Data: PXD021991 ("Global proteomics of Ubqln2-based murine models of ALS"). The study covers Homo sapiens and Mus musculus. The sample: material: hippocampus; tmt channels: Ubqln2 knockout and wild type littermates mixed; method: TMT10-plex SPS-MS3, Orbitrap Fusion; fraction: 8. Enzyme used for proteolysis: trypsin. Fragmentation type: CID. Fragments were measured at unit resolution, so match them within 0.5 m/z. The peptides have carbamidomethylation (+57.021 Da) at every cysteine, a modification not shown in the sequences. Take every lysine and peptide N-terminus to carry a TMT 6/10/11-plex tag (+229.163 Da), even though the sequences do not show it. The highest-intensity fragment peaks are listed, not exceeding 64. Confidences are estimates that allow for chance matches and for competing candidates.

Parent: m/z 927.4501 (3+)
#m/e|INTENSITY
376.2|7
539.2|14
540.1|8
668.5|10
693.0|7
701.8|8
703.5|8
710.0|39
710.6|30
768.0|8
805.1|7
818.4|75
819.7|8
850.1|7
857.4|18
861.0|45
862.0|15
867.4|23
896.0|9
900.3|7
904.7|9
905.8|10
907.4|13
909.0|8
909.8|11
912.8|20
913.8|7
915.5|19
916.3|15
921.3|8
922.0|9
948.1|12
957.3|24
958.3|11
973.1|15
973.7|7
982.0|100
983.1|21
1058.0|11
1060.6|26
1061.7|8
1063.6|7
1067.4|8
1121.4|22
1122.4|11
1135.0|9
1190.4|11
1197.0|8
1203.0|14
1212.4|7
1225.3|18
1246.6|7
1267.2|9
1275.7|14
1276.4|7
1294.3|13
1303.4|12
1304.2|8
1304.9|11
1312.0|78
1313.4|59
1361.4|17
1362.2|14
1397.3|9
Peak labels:
376.2: y(1)
539.2: y(2)
668.5: y(3)
703.5: b(5)
768.0: y(11)++
818.4: b(6)
857.4: b(13)++
861.0: y(12)++
867.4: y(5)
957.3: b(15)++
973.1: y(14)-H2O++
982.0: y(14)++
1060.6: b(8)
1061.7: b(8) 13C
1067.4: y(7)
1121.4: b(18)++
1190.4: y(18)++
1203.0: b(19)++
1246.6: b(9)
Best candidate: TATSLDLEWDNSEAEAQEYK with a sodium ion in place of a proton (+21.982 Da); the site is not settled
Assignment confidence: highly likely
From protein: Tenascin-R (Tnr, Q8BYI9)
Position in protein: 606-625
Species: Mus musculus